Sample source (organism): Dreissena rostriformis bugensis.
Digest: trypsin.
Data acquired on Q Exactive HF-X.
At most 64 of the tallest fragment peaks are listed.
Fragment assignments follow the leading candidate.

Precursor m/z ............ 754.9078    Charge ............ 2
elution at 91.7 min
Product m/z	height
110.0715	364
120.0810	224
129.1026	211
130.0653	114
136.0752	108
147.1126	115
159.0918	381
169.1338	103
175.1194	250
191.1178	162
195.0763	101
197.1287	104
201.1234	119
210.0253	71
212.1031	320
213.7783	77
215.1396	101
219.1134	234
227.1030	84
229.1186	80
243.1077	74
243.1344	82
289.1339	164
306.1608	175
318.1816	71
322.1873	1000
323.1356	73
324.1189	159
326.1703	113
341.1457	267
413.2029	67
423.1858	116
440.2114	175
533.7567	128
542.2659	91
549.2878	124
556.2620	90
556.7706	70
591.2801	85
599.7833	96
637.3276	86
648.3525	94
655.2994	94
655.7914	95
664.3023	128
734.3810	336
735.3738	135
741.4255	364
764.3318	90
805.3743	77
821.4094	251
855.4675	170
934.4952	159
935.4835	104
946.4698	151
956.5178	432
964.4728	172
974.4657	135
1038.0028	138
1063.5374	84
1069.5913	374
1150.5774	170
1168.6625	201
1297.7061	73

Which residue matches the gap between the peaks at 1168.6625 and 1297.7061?
A difference of 129.0436 is observed; it matches glutamate (E), residue mass 129.0426.

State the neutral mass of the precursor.
Computed: 1507.801 Da. Method: (m/z − 1.00728) × 2.

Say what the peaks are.
175.12 is y1 | 741.43 is y6 | 855.47 is y7 | 956.52 is y8 | 1069.59 is y9 | 1168.66 is y10 | 1297.71 is y11 | 212.10 is b2 | 341.15 is b3 | 440.21 is b4 | 195.08 is b2-NH3 | 323.14 is b3-H2O | 324.12 is b3-NH3 | 423.19 is b4-NH3 | 637.33 is b6-NH3 | 326.17 is internal-PEV

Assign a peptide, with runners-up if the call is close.
NPEVITNPENIIR
Estimated confidence: high

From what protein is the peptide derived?
Staphylococcal nuclease domain-containing protein 1 (DPMN_051193, A0A9D4CJC2, Dreissena polymorpha), residues 158 to 170.

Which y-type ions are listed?
y1, y6, y7, y8, y9, y10 and y11.